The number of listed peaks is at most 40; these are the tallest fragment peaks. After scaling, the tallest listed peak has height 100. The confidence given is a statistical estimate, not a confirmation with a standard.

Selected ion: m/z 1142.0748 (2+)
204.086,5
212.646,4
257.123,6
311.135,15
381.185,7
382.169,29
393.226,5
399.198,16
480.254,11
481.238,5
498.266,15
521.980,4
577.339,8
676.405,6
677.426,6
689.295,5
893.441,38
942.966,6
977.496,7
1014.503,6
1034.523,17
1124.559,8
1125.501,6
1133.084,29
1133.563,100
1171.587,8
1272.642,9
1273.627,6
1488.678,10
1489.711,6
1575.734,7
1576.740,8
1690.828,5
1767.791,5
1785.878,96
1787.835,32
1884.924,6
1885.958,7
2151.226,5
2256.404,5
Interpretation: QQAAVPLSSETHGGEDVAIFAR
Est. probability: 0.99
Close rivals: none
Modifications: none
Chemical formula: C98H155N29O34
Precursor error: +2.6 ppm
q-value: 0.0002
Assigned peaks:
204.086,5 unassigned
212.646,4 unassigned
257.123,6 b2
311.135,15 b3-NH3
381.185,7 b4-H2O
382.169,29 b4-NH3
393.226,5 y3
399.198,16 b4
480.254,11 b5-H2O
481.238,5 b5-NH3
498.266,15 b5
521.980,4 unassigned
577.339,8 y5
676.405,6 y6
677.426,6 unassigned
689.295,5 unassigned
893.441,38 y17(2+)
942.966,6 y18(2+)
977.496,7 y9
1014.503,6 unassigned
1034.523,17 y10
1124.559,8 unassigned
1125.501,6 unassigned
1133.084,29 p-H2O(2+)
1133.563,100 p-NH3(2+)
1171.587,8 y11
1272.642,9 y12
1273.627,6 unassigned
1488.678,10 y14
1489.711,6 unassigned
1575.734,7 y15
1576.740,8 y15+i
1690.828,5 unassigned
1767.791,5 unassigned
1785.878,96 y17
1787.835,32 unassigned
1884.924,6 y18
1885.958,7 unassigned
2151.226,5 unassigned
2256.404,5 unassigned

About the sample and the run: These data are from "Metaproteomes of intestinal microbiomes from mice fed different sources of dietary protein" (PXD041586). Recorded for this sample: strain: C57BL/6J; material: feces; treatment: 20% casein protein diet. Digestion protease: trypsin. Recorded with HCD fragmentation (instrument: Q Exactive HF).